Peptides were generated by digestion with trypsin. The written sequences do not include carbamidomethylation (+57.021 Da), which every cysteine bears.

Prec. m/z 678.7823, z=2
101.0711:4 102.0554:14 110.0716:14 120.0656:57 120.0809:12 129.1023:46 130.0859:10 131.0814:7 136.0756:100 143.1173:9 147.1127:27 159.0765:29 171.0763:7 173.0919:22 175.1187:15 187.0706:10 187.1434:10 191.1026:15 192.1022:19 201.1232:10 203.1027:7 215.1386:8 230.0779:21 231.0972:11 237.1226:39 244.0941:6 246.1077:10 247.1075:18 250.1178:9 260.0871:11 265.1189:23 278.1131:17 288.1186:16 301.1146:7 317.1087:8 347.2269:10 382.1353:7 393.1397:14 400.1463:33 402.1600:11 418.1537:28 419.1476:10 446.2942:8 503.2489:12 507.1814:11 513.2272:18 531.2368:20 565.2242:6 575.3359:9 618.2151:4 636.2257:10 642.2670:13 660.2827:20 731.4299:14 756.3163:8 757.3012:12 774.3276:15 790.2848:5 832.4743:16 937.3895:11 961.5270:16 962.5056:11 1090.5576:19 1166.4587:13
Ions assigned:
102.06	y1-18
120.07	y1
131.08	a2
136.08	imm(Y)
159.08	b2
173.09	y2-18
187.07	DA internal
191.10	y2
230.08	ND internal
244.09	EN internal
246.11	b3
250.12	NY-28 internal
260.09	SGD internal
278.11	NY internal
288.12	y3-18
301.11	NDA internal
317.11	GSGD internal
393.14	YND internal
400.15	b5-18
402.16	y4-18
418.15	b5
503.25	a6
507.18	NYND internal
513.23	b6-18
531.24	b6
565.22	y5-18
642.27	b7-18
660.28	b7
756.32	b8-18
757.30	b8-17
774.33	b8
937.39	b9
1166.46	b11
Rank 1: TGSGDIENYNDAT
Confidence: 99%
Modified residues: none | Matched intensity: 59% | Cleavages seen: 9 of 12 | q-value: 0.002 | Neutral mass: 1355.550 Da | Specificity: one end was not made by the enzyme | Stretches of unproven order: T1-G2, G4-D5, N10-D11